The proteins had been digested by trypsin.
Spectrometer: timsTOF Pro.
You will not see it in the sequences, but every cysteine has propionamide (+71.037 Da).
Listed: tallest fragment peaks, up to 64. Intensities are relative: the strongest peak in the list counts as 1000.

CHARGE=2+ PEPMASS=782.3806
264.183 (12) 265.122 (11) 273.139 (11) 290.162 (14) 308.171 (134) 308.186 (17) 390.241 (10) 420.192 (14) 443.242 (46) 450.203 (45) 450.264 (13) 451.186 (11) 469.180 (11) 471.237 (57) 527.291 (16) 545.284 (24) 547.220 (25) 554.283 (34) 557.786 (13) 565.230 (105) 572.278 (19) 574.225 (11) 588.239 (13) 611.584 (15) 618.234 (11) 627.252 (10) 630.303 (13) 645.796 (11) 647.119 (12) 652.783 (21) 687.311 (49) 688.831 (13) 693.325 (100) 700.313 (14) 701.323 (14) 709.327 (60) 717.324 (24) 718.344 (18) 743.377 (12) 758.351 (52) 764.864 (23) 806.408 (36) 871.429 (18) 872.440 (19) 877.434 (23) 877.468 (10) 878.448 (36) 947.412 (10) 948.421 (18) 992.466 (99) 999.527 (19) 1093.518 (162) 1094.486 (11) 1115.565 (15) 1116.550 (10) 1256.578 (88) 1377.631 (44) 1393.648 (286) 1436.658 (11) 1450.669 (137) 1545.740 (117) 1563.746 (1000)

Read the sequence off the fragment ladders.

The precursor's neutral mass is 1562.747 Da, given m/z 782.3806 and charge 2+.

y ions in order from the C-terminus, measured from water plus a proton (19.018):
y ion 450.203: +431.185 = residues left unassigned
y ion 565.230: +115.027 = D
y ion 693.325: +128.095 = K
y ion 806.408: +113.083 = L/I
y ion 877.434: +71.026 = A
y ion 992.466: +115.032 = D
y ion 1093.518: +101.052 = T
y ion 1256.578: +163.060 = Y
y ion 1393.648: +137.070 = H
y ion 1450.669: +57.021 = G
Step from the last y ion to MH+: 113.08 = L/I

Take a proton (1.007) as the start and read the b series from the N-terminus:
b ion 308.171: +307.164 = residues left unassigned
b ion 471.237: +163.066 = Y
b ion 572.278: +101.041 = T
b ion 687.311: +115.033 = D
b ion 758.351: +71.040 = A
b ion 871.429: +113.078 = L/I
b ion 999.527: +128.098 = K

From these steps alone: LGHYTDALKD<431.185>. L = Leu or Ile.

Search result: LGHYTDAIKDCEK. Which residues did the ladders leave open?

Gap 431.185 -> C(+71.04)EK (431.184)
Calculated mass 1562.740 Da; observed 1562.747 Da.

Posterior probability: 99%
Fragment assignments:
b3-H2O: 290.162
b3: 308.171
a4: 443.242
y3: 450.203
int. YTDA: 451.186
b4: 471.237
y4-H2O: 547.220
b5-H2O: 554.283
b10++: 557.786
y4: 565.230
b5: 572.278
b6: 687.311
y5: 693.325
b12-H2O++: 700.313
b12++: 709.327
y12-NH3++: 717.324
b7: 758.351
y6: 806.408
b8: 871.429
y7: 877.434
y8: 992.466
b9: 999.527
y9: 1093.518
y10: 1256.578
y11: 1393.648
y12: 1450.669
parent: 1563.746